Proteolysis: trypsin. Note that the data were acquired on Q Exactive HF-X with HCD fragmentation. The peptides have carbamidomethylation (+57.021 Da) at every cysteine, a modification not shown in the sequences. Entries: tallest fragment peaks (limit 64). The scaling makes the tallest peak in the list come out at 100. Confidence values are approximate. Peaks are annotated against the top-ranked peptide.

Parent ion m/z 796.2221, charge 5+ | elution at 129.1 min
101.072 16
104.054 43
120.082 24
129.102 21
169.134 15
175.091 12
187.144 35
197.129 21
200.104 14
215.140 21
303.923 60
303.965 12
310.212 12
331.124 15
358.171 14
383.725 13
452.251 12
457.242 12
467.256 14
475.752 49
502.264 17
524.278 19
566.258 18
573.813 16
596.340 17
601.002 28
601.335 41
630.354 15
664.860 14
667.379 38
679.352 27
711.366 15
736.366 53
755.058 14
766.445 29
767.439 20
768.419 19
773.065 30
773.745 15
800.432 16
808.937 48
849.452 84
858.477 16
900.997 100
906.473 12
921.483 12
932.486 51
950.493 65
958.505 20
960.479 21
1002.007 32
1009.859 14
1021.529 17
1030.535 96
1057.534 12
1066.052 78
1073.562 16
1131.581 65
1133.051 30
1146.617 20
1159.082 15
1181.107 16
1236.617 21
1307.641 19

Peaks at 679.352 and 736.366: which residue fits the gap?
gap=57.014; residue=glycine (G); residue mass=57.021

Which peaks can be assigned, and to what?
y4	452.251
y8	960.479
y9	1073.562
y10	1236.617
y11	1307.641
y16++	900.997
y16+++	601.002
y17++	958.505
y19++	1030.535
y20++	1066.052
y21++	1131.581
y22++	1181.107
y29+++	1009.859
b5	566.258
b6	679.352
b7	736.366
b8	849.452
b9	950.493
b9++	475.752
b10++	524.278
b11	1146.617
b11++	573.813
b12++	630.354
b16++	808.937
b17++	858.477
y1-H2O	129.102
y19-H2O++	1021.529
y20-NH3++	1057.534
b9-H2O	932.486
b13-H2O++	664.860
b16-NH3++	800.432
internal PV-CO	169.134
internal IT-CO	187.144
internal PV	197.129
internal AQ	200.104
internal IT	215.140
internal PVL	310.212
internal AGSD	331.124
internal SAQA	358.171
internal PVLSAQ	596.340
imm(Q)	101.072
imm(M)	104.054
imm(F)	120.082
y16+++ iso1	601.335

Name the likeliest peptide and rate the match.
VAEHELGITPVLSAQAVMAGSDPLGLIAYLSHFHSAFK (prob. 0.99)

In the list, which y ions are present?
y4, y8, y9, y10, y11, y16, y17, y19, y20, y21, y22 and y29.

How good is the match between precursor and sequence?
With a calculated m/z of 796.2184, the error comes to +4.6 ppm.